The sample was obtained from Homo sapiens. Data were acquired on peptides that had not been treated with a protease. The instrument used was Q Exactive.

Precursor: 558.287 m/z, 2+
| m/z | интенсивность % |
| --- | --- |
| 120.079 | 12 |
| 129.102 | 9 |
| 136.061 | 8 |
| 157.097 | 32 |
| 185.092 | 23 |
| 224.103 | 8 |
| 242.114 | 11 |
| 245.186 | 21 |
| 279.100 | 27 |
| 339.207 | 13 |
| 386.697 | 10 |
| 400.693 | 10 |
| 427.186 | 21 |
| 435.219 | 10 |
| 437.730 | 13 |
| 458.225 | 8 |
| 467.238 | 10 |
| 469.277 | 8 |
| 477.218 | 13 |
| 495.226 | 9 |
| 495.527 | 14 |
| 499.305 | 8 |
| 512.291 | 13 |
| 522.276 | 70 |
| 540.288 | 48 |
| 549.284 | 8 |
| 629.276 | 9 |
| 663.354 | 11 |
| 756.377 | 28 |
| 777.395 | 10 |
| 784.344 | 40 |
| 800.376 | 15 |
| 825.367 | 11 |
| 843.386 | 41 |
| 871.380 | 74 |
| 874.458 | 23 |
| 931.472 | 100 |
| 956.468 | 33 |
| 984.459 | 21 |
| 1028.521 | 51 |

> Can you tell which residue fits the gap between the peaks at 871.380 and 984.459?
Peak-to-peak difference 113.079; matches leucine or isoleucine (L/I), residue mass 113.084.

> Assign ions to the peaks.
a2 (157.097) | b2 (185.092) | b3-H2O (224.103) | b3 (242.114) | y2 (245.186) | b9-H2O++ (427.186) | y8++ (437.730) | y4 (469.277) | p-H2O++ (549.284) | b7-H2O (629.276) | y6 (663.354) | y7 (777.395) | a9 (843.386) | b9 (871.380) | y8 (874.458) | y9 (931.472) | a10 (956.468) | b10 (984.459) | y10 (1028.521)

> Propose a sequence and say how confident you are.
{"SPGPNGHSHLL": "almost certain, 99%"}

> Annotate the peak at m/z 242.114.
What appears at m/z 242.114 is b3, namely the first 3 residues (SPG), charge 1+.

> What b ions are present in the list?
b2, b3, b9 and b10.

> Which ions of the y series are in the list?
y2, y4, y6, y7, y8, y9 and y10.

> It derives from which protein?
Ribonucleoprotein PTB-binding 1 (RAVER1, Q8IY67), residues 524 to 534.